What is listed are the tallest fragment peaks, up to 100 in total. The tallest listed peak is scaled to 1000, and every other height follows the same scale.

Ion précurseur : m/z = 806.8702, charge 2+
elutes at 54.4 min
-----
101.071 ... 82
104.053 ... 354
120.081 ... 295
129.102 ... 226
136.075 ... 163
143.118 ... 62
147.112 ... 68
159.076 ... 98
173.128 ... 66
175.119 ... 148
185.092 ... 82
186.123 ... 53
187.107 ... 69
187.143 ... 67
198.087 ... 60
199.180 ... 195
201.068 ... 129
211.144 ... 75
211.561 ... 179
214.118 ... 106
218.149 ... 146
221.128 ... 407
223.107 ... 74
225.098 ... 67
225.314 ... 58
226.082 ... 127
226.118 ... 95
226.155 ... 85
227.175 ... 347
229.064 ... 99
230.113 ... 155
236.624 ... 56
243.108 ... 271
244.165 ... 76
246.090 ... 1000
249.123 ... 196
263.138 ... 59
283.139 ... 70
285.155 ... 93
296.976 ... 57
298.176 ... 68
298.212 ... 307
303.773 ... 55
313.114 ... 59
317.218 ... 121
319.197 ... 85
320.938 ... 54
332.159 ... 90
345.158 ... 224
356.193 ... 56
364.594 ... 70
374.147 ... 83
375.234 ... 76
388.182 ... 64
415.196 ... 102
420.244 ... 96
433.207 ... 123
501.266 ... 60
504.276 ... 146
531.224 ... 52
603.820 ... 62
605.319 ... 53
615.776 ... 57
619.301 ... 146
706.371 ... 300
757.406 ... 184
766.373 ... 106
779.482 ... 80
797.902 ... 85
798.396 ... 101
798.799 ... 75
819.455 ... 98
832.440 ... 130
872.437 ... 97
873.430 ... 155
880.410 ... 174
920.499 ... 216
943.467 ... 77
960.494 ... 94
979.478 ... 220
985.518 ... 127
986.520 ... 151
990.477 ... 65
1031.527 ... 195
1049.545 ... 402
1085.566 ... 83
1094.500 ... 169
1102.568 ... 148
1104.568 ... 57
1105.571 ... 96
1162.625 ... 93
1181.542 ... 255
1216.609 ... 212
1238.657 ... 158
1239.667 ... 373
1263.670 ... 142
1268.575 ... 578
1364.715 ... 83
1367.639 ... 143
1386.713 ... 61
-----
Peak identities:
mz,ion
175.119,y1 +R
375.234,y3 +LS
504.276,y4 +E
619.301,y5 +D
766.373,y6 +F
880.410,y7 +N
979.478,y8 +V
1094.500,y9 +D
1181.542,y10 +S
1268.575,y11 +S
1367.639,y12 +V
246.090,b2 +MN
345.158,b3 +V
229.064,b2-17
388.182,internal-NVSS
104.053,imm. M
120.081,imm. F
Top candidate: MNVSSDVNFDELSR [confident, 99%]
Monoisotopic mass: 1611.7199 Da | Mass error: +3.7 ppm | Cleavages seen: 11 of 13 | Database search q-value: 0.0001 | Residues whose order the peaks leave open: M1-N2, L12-S13

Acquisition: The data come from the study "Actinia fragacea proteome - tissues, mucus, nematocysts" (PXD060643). The sample was taken from Actinia fragacea. Sample conditions: material: nematocysts; extract: SDT buffer protein extract, trypsin digest. Cleavage enzyme: trypsin. The mass spectrometer used for acquisition was Q Exactive HF.